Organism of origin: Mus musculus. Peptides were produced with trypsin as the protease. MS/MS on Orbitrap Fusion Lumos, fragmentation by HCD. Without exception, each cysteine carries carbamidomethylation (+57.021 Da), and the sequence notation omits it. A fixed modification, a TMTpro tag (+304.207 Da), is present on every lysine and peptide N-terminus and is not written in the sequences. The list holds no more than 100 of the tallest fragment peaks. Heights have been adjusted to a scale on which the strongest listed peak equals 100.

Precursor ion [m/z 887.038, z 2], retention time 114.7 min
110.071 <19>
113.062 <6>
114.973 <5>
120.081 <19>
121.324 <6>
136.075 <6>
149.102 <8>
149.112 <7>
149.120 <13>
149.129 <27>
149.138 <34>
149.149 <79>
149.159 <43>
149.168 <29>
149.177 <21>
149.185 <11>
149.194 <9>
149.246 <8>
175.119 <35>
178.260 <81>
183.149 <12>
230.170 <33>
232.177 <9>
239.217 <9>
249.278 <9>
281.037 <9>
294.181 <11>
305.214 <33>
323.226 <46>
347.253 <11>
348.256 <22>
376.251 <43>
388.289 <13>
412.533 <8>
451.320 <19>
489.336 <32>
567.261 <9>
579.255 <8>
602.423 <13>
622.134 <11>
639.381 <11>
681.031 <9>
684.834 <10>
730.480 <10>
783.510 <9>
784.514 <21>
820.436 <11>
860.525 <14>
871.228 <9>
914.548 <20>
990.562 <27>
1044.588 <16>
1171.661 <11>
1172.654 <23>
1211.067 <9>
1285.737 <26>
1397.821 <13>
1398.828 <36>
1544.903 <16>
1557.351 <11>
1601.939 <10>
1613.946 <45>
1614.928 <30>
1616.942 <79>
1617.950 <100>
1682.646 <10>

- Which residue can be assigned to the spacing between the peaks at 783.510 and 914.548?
  A gap of 131.038 fits methionine (M), residue mass 131.040.

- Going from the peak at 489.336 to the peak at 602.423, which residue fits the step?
  The difference is 113.087, which corresponds to leucine or isoleucine (L/I), residue mass 113.084.

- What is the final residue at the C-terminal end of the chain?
  R, arginine.

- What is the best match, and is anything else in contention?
  ALLQEMPLTALLR [firm, 99%]

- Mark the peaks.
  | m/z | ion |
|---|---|
| 175.119 | y1 +R |
| 783.510 | y7 |
| 914.548 | y8 +M |
| 1171.661 | y10 +QE |
| 1397.821 | y12 +LL |
| 376.251 | b1 +A |
| 489.336 | b2 +L |
| 602.423 | b3 +L |
| 730.480 | b4 +Q |
| 990.562 | b6 +EM |
| 348.256 | a1 |
| 305.214 | whole tag |

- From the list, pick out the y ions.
  y1, y7, y8, y10 and y12.

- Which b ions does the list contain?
  b1, b2, b3, b4 and b6.

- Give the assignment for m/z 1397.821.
  m/z 1397.821: y12, the last 12 residues (LLQEMPLTALLR), charge 1+.